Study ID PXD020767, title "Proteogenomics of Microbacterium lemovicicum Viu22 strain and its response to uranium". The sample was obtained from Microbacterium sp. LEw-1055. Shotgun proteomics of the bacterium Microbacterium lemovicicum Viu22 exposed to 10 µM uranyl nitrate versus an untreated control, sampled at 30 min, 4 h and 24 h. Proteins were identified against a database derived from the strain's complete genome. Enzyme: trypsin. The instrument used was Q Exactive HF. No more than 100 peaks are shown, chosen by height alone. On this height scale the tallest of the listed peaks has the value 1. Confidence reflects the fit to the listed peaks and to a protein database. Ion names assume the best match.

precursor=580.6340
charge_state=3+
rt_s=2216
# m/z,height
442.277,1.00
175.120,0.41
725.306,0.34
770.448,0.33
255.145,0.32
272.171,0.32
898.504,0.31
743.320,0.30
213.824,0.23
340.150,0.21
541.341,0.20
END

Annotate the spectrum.
175.120 → y1+
272.171 → y2+
442.277 → y4+
541.341 → y5+
770.448 → y7+
898.504 → y8+
340.150 → b3+
743.320 → b7+
255.145 → y2-NH3+
725.306 → b7-H2O+

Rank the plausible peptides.
AMHTSNTVQTQVGLPR (prob. 99%)

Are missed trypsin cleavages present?
Zero missed sites.

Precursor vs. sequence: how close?
The calculated m/z equals 580.6334; accordingly, the error equals +1.0 ppm.